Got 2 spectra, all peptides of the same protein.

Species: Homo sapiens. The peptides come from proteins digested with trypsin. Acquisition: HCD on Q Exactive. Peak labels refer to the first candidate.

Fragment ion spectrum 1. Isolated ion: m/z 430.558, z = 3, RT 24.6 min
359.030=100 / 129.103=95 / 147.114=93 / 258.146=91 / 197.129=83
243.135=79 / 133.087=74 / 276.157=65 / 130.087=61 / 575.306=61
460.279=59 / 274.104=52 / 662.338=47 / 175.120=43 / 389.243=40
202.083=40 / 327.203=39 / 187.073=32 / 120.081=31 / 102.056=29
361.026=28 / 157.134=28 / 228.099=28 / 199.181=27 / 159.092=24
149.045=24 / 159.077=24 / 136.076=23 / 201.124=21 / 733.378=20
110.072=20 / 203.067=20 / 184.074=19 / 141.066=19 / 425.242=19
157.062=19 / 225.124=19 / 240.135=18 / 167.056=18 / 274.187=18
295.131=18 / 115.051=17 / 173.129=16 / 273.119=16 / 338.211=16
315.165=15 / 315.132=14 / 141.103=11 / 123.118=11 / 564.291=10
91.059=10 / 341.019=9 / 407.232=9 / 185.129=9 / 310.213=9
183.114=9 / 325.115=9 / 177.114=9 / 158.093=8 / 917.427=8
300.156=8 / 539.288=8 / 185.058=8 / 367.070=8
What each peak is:
* 102.056 = a1
* 129.103 = y1-H2O
* 130.087 = y1-NH3
* 147.114 = y1
* 225.124 = b2-H2O
* 243.135 = b2
* 258.146 = y2-H2O
* 273.119 = int SNA
* 274.104 = int ASD
* 276.157 = y2
* 300.156 = int DAL
* 315.165 = int ISN
* 338.211 = b3-H2O
* 389.243 = y3
* 425.242 = b4-H2O
* 460.279 = y4
* 539.288 = b5-H2O
* 575.306 = y5
* 662.338 = y6
* 733.378 = y7
* 917.427 = y9-NH3
Proposed sequence: ELISNASDALEK
How sure: 0.99
Runners-up: n/a

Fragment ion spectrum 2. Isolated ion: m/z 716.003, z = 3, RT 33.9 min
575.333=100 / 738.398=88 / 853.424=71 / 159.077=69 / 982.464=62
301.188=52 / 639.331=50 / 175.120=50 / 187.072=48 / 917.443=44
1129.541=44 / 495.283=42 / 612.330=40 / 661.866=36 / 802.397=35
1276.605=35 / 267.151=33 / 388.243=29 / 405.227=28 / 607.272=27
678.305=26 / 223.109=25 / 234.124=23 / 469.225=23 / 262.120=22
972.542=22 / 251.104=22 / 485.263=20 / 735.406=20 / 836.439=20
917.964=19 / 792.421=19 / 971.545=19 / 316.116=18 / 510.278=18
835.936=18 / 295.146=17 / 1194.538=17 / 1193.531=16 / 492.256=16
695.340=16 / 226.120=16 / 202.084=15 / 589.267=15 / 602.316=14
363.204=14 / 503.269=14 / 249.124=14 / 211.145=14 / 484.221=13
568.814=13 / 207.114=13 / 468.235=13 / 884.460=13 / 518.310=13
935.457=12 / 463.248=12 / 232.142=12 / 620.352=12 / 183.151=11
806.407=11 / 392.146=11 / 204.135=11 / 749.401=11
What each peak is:
* 159.077 = a2
* 175.120 = y1
* 187.072 = b2
* 316.116 = b3
* 363.204 = int KYA
* 392.146 = int FED
* 405.227 = y3-CH4SO
* 468.235 = b8-H2O++
* 469.225 = y3
* 518.310 = y4-CH4SO
* 575.333 = y5-CH4SO
* 589.267 = b5-H2O
* 607.272 = b5
* 639.331 = y5
* 738.398 = y6-CH4SO
* 802.397 = y6
* 806.407 = b7
* 853.424 = y7-CH4SO
* 982.464 = y8-CH4SO
* 1129.541 = y9-CH4SO
* 1193.531 = y9
* 1194.538 = y9 13C
* 1276.605 = y10-CH4SO
Proposed sequence: DAEKYAKFFEDYGLFM[Oxidation]R
How sure: 0.99
Runners-up: n/a

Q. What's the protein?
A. Heat shock protein 75 kDa, mitochondrial (TRAP1, Q12931).

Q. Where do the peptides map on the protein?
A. ELISNASDALEK (115-126), DAEKYAKFFEDYGLFMR (433-449).

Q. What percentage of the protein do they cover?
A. They account for 29 of the protein's 704 residues (4%).